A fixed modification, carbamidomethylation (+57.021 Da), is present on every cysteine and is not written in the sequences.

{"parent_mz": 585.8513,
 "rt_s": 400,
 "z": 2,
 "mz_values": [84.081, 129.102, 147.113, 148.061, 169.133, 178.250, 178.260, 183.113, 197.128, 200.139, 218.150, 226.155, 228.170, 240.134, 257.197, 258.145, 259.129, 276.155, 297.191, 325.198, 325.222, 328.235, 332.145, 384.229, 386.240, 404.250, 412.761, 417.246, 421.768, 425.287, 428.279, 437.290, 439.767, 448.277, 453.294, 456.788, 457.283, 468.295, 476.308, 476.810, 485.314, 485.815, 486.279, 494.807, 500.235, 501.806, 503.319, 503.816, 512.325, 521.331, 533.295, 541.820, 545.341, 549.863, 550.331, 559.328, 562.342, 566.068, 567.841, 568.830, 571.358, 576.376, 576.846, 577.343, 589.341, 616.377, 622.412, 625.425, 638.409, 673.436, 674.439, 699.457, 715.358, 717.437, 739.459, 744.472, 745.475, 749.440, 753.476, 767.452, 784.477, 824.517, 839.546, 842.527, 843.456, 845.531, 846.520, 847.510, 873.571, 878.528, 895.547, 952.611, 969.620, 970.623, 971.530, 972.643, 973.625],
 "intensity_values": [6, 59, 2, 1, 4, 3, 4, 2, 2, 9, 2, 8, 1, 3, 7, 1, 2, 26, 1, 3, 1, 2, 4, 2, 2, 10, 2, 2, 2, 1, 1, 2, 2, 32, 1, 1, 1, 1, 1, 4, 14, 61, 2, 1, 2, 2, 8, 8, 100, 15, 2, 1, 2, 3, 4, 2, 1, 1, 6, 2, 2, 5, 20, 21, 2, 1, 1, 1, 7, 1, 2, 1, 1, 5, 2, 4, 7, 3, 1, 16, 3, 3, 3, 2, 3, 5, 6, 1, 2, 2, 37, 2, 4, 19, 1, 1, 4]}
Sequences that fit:
1. APRKGKEKKE (prob. 99%)
PTMs: none
Mass error: -0.0 ppm
Bonds covered: 8 of 9
Source protein: Small ribosomal subunit protein uS11 (RPS14, P62263)
Protein positions: 2-11
Observed mass: 1169.688 Da
Order not shown by the fragments: G5-K6
Explained peaks:
y1: 148.06
y2: 276.16
y3: 404.25
y4: 533.30
y8++: 501.81
y9++: 550.33
b3: 325.20
b4: 453.29
b6: 638.41
b7: 767.45
b7++: 384.23
b8: 895.55
b8++: 448.28
b9++: 512.33
y2-H2O: 258.15
y2-NH3: 259.13
y3-H2O: 386.24
y9-NH3++: 541.82
b7-H2O: 749.44
b8-NH3: 878.53
b8-NH3++: 439.77
b9-H2O++: 503.32
b9-NH3++: 503.82
a7: 739.46
precursor-H2O++: 576.85
precursor-NH3++: 577.34
KK internal: 257.20
Imm-K-NH3: 84.08

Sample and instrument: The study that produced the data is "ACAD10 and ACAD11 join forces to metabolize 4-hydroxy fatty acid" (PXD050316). Organism(s): Homo sapiens. Peptides were generated by digestion with Glu-C. Measured on Orbitrap Fusion Lumos (HCD).